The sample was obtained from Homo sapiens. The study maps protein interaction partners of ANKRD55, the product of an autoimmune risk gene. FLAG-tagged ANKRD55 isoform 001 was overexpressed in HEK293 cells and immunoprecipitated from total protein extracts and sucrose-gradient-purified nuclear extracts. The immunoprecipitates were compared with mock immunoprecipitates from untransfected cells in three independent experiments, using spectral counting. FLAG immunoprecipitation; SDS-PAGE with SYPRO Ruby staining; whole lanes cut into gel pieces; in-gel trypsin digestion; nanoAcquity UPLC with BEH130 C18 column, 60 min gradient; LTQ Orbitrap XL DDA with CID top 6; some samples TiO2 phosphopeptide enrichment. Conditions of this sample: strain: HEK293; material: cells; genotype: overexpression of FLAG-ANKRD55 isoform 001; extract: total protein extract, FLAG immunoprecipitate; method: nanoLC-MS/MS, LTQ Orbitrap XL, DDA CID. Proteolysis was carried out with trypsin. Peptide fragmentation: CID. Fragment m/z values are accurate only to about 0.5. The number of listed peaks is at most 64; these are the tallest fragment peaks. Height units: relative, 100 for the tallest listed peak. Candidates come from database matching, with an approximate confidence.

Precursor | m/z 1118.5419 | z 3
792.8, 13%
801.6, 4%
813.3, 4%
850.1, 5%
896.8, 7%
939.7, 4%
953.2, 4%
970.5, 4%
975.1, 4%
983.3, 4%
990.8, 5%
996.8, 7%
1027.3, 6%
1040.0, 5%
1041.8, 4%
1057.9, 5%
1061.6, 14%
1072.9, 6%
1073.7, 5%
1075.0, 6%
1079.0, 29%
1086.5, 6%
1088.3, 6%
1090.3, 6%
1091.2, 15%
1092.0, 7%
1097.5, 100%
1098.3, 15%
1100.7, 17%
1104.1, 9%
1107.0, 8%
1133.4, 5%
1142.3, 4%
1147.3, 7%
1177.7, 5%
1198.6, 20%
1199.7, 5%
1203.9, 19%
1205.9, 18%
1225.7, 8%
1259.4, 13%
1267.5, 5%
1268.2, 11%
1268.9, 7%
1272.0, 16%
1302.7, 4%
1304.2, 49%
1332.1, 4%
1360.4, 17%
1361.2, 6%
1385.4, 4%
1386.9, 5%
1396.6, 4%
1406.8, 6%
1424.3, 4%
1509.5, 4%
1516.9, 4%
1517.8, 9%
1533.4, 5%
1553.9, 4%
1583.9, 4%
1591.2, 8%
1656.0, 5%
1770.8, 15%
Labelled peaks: y10 1205.9 | y13 +SYK 1583.9 | y13 2+ 792.8 | y14 2+ +D 850.1 | y19 2+ 1147.3 | y20 2+ +L 1203.9 | y21 2+ +E 1268.2 | y23 2+ +IA 1360.4 | y26 2+ +DEA 1517.8 | y27 2+ +F 1591.2 | b10 1061.6 | b11 +D(+21.98) 1198.6 | b15 1656.0 | b16 +D 1770.8 | y21-H2O 2+ 1259.4 | y18 2+ or y28-H2O 3+ 1079.0 | b11 M+1 1199.7
Candidates:
* TAFDEAIAELDTLNEDSYKDSTLIM(+15.99)QLLR with a sodium ion in place of a proton (+21.982 Da) (unlocalised), probability 40%
Measured neutral mass: 3352.604 Da